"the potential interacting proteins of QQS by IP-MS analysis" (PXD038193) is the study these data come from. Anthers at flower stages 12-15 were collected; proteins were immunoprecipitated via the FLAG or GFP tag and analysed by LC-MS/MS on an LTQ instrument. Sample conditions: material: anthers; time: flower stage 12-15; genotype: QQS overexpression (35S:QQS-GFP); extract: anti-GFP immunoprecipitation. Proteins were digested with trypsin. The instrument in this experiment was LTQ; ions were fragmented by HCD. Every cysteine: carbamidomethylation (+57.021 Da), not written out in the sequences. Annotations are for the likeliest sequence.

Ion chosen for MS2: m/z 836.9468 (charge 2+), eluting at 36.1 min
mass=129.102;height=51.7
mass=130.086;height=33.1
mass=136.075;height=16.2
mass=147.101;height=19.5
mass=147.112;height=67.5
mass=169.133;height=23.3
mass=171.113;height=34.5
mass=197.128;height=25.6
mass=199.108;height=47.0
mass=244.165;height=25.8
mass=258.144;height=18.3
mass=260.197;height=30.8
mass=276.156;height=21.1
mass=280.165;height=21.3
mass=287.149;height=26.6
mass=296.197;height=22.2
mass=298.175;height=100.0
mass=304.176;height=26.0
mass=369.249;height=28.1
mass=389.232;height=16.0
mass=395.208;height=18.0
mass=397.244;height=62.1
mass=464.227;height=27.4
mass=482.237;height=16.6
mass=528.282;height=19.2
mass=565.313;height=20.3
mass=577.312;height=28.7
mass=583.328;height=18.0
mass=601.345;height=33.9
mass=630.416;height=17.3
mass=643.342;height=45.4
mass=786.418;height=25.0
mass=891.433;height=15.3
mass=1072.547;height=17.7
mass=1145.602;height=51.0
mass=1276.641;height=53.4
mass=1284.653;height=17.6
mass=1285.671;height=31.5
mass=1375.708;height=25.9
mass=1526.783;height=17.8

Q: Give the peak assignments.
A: 147.112 is y1 +K, 260.197 is y2 +L, 630.416 is y5 +KEI, 1145.602 is y10, 1276.641 is y11 +M, 1375.708 is y12 +V, 786.418 is y14²⁺ +PV, 199.108 is b2 +TP, 298.175 is b3 +V, 397.244 is b4 +V, 528.282 is b5 +M, 1526.783 is b14, 129.102 is y1-H2O, 130.086 is y1-NH3, 280.165 is b3-H2O, 171.113 is a2, 369.249 is a4, 169.133 is internal-PV-CO, 197.128 is internal-PV, 258.144 is internal-KE, 296.197 is internal-PVV

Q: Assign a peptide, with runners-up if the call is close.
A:
* TPVVMGDEVDKEILK [99%]

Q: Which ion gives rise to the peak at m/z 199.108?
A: m/z 199.108, ion b2, the first 2 residues (TP), charge 1+.

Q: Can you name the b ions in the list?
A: b2, b3, b4, b5 and b14.